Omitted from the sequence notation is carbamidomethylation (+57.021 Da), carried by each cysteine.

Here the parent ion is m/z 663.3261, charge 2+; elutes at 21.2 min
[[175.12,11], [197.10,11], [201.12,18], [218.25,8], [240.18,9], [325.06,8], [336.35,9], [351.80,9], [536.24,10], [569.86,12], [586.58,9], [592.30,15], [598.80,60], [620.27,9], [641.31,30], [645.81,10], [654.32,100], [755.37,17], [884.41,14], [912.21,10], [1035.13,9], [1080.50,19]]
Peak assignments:
175.12,y1 +R
592.30,y6
755.37,y7 +Y
884.41,y8 +E
598.80,y11++ +VGR
1080.50,y10-NH3
201.12,a2
654.32,precursor-H2O++
Suggested sequence: EVGREYGTTTGR (90%)
PTMs: none | Mass error: +0.4 ppm | Explained intensity: 62% | Bonds covered: 5 of 11 | Observed mass: 1324.638 Da

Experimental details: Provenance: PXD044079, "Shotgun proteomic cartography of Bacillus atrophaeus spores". In terms of species, the sample is from Bacillus atrophaeus ATCC 9372. Recorded for this sample: strain: ATCC 9372; material: spores; extract: SDS-PAGE single band, trypsin digest. Digestion was done with trypsin. Acquisition was done on Q Exactive HF.